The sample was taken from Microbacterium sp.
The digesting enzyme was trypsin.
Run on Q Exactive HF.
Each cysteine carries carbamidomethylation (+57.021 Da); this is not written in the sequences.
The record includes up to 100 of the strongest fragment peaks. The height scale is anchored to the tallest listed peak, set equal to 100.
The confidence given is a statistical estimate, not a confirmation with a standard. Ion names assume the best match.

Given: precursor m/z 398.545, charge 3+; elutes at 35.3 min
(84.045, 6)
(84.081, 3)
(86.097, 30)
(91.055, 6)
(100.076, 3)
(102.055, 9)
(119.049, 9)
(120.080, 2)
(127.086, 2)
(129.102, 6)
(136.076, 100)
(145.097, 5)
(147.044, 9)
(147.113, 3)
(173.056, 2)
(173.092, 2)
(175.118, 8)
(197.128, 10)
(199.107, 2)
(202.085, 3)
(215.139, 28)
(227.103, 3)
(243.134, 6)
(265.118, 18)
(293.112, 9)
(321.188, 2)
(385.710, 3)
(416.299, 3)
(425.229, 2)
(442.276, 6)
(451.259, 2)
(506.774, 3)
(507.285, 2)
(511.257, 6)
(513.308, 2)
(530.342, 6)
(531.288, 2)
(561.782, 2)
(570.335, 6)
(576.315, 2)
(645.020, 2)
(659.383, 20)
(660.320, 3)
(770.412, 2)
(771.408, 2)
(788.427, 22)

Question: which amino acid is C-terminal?
Residue: lysine (K).

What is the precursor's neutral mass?
1192.613 Da [(m/z − 1.00728) × 3].

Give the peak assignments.
84.045,immonium E-H2O
84.081,immonium K-NH3
86.097,immonium L/I
102.055,immonium E
129.102,y1-H2O
136.076,immonium Y
147.113,y1
215.139,internal EI-CO
243.134,internal EI
265.118,a2
293.112,b2
321.188,y5-H2O^2+
385.710,y6-H2O^2+
416.299,y3
451.259,y7^2+
506.774,y8-H2O^2+
530.342,y4
659.383,y5
770.412,y6-H2O
771.408,y6-NH3
788.427,y6

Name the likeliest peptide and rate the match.
YEIEENLRK, confident

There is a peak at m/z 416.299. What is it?
The signal at m/z 416.299 is annotated y3: the last 3 residues (LRK), charge 1+.

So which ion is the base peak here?
The m/z 136.076 peak is immonium Y, meaning the immonium ion of tyrosine.

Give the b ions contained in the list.
b2.